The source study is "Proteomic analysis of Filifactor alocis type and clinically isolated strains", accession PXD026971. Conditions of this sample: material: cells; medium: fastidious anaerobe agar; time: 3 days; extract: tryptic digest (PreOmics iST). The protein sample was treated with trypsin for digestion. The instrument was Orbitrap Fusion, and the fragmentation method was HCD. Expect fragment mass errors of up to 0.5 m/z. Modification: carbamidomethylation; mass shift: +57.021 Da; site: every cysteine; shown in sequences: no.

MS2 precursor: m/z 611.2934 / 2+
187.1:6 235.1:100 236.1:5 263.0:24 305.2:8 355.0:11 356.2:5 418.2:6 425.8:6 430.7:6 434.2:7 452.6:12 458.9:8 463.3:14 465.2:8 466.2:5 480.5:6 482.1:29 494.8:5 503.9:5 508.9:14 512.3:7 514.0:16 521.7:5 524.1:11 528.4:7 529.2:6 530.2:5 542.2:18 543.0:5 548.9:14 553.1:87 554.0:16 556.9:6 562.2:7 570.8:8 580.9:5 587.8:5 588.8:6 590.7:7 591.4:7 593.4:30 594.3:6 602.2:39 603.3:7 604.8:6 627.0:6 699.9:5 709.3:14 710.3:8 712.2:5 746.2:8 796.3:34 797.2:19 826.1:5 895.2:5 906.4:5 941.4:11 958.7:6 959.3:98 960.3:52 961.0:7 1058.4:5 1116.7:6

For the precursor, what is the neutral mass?
The expression (m/z − 1.00728) × 2 evaluates to 1220.572 Da.

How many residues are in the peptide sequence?
Residues: 10.

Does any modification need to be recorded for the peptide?
Modifications to report: none.

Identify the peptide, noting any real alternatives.
* YVYSFQEGTK [secure]

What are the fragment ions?
235.1 a2; 263.0 b2; 305.2 y3; 355.0 y6++; 434.2 y4; 562.2 y5; 602.2 precursor-H2O++; 709.3 y6; 710.3 y6 13C; 796.3 y7; 797.2 y7 13C; 941.4 y8-H2O; 959.3 y8; 960.3 y8 13C

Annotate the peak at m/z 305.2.
m/z 305.2 = y3; the last 3 residues (GTK), charge 1+.

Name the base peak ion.
Ion: a2. m/z: 235.1. Corresponds to the first 2 residues (YV), charge 1+, minus CO.